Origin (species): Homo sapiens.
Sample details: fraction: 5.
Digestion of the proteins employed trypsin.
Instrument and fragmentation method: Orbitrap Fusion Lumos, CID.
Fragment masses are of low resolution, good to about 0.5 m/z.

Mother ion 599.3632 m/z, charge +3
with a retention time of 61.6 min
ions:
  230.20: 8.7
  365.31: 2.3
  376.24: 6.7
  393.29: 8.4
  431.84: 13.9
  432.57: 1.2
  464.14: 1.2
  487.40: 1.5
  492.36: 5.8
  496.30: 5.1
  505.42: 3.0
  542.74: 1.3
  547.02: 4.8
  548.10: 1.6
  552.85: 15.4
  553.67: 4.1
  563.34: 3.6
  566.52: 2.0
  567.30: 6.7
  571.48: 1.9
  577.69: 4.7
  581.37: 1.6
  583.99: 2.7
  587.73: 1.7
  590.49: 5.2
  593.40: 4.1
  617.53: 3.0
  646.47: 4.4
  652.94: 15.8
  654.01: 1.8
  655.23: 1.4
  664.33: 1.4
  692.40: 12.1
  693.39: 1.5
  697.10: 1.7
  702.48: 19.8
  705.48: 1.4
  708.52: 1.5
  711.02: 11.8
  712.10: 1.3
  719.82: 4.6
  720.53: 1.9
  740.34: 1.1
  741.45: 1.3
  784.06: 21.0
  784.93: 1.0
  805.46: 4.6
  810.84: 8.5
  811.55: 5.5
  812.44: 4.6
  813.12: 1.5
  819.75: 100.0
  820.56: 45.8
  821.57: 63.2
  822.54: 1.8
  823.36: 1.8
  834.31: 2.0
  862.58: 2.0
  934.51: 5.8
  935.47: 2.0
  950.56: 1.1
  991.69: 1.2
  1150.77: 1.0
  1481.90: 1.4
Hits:
#1 [TMT6plex]-YVAEIEK[TMT6plex]EK[TMT6plex] 99%
Modified residues: a TMT 6/10/11-plex tag on the N-terminus, a TMT 6/10/11-plex tag on K7 and a TMT 6/10/11-plex tag on K9
Monoisotopic mass: 1795.0700 Da
Precursor error: -1.2 ppm
Bond coverage: 8 of 8
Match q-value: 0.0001
Measured neutral mass: 1795.068 Da
Residues whose order the peaks leave open: none
Labelled peaks: 702.48 (y8++), 652.94 (y7++), 552.85 (y5++), 431.84 (y3++), 692.40 (b4), 711.02 (b8++), 393.29 (b1), 376.24 (y1), 934.51 (b6), 492.36 (b2), 496.30 (y4++), 805.46 (b5), 646.47 (b7++), 593.40 (precursor-H2O+++), 563.34 (b3), 505.42 (y2), 617.53 (y6++), 365.31 (a1), 862.58 (y3), 935.47 (b6 iso1), 693.39 (b4 iso1)